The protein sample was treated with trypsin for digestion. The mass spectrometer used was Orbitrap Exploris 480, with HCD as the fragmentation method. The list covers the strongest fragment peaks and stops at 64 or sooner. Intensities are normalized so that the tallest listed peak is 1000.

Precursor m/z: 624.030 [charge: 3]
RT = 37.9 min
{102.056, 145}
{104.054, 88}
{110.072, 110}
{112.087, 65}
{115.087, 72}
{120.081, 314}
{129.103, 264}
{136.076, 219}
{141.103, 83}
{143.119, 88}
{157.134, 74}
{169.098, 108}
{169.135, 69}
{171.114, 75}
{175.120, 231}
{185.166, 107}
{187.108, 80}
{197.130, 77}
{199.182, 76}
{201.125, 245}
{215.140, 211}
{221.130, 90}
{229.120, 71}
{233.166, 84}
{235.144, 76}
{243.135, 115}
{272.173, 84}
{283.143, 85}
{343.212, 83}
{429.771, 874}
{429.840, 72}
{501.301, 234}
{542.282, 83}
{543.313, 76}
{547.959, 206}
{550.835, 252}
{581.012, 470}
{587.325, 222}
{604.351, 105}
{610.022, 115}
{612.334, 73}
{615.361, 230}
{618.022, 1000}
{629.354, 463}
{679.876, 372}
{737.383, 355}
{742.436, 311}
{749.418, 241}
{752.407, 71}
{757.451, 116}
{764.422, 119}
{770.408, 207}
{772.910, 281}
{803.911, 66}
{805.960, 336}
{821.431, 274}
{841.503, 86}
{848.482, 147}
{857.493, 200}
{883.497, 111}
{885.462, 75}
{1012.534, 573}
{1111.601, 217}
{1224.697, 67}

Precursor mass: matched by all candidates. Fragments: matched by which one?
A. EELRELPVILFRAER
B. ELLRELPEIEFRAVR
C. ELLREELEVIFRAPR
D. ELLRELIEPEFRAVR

C
Per candidate, the matched b and y ions number 4 for A, 5 for B, 15 for C and 5 for D.

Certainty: 99%
Marked peaks: 175.120: y1; 272.173: y2; 343.212: y3; 429.771: y7^2; 550.835: y9^2; 615.361: y10^2; 679.876: y11^2; 543.313: y13^3; 581.012: y14^3; 243.135: b2; 770.408: b6; 883.497: b7; 1012.534: b8; 1111.601: b9; 1224.697: b10; 764.422: b12^2; 848.482: b14^2; 629.354: y5-NH3; 742.436: y6-NH3; 841.503: y7-NH3; 749.418: y12-NH3^2; 805.960: y13-NH3^2; 752.407: b6-H2O; 102.056: a1; 215.140: a2; 618.022: prec-H2O^3; 141.103: int. AP-CO; 169.098: int. AP; 201.125: int. EV-CO; 229.120: int. EV; 112.087: immonium R-NH3; 120.081: immonium F